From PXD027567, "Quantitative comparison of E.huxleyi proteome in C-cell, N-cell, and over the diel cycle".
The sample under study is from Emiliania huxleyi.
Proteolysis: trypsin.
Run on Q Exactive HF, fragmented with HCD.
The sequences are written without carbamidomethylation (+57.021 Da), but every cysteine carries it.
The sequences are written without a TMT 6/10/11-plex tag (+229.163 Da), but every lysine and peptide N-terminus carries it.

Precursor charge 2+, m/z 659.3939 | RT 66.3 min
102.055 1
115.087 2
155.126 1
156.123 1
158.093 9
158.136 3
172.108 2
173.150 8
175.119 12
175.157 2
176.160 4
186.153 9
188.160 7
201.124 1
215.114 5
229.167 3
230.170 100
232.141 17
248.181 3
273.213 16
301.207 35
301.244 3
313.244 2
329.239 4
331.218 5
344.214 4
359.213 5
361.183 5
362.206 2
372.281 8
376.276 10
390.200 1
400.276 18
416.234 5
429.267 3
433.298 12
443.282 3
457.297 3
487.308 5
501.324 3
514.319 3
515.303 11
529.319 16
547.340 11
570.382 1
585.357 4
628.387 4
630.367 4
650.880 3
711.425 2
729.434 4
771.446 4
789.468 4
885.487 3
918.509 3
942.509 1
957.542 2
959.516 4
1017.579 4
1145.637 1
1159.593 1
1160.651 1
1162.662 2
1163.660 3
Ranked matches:
* AVEELNGK: very strong, 99%
Modified residues: only the fixed ones | Chemical formula: C52[13C]8H102N12[15N]2O18 | Calculated monoisotopic mass: 1316.7706 Da | Bonds covered: 6 of 7 | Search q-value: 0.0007 | Order taken from the database: E4-L5
Interpreted peaks: imm E = 102.055 | intact tag = 230.170 | a1 = 273.213 | b1 = 301.207 | a2 = 372.281 | y1 = 376.276 | b2 = 400.276 | y2 = 433.298 | a3 = 501.324 | b3 = 529.319 | y3 = 547.340 | precursor-17^2+ = 650.880 | b5 = 771.446 | y5 = 789.468 | b6 = 885.487 | y6 = 918.509 | b7 = 942.509 | y7 = 1017.579
Likely interfering peptide: EGVITVEEGR (2+, m/z 659.37): y1 = 175.119 | y2 = 232.141 | y3 = 361.183 | b2 = 416.234 | b3 = 515.303 | b4 = 628.387 | b5 = 729.434 | b7 = 957.542 | y9 = 959.516